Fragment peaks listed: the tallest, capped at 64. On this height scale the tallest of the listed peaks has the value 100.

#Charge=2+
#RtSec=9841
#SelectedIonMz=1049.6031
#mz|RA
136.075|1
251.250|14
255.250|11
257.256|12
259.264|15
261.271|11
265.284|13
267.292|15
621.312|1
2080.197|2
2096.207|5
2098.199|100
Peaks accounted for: 621.31: b3 | 2098.20: prec | 136.08: Y immonium
Possible sequences:
1. [TMTpro]-NDSPVGLAAYILEK[TMTpro] (60%)
Precursor neutral mass: 2097.192 Da

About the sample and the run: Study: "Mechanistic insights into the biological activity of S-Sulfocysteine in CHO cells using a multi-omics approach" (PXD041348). The sample is from Cricetulus griseus. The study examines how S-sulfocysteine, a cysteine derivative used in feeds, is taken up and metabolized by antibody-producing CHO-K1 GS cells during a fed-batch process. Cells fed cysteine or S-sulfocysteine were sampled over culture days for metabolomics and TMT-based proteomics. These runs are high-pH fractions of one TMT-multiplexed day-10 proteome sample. Sample conditions: run type: fraction series; strain: CHO-K1 GS; material: cells; extract: tryptic peptides, high pH reversed-phase fraction; fraction: fraction 3. The proteins underwent trypsin digestion. The spectra were recorded on timsTOF Pro.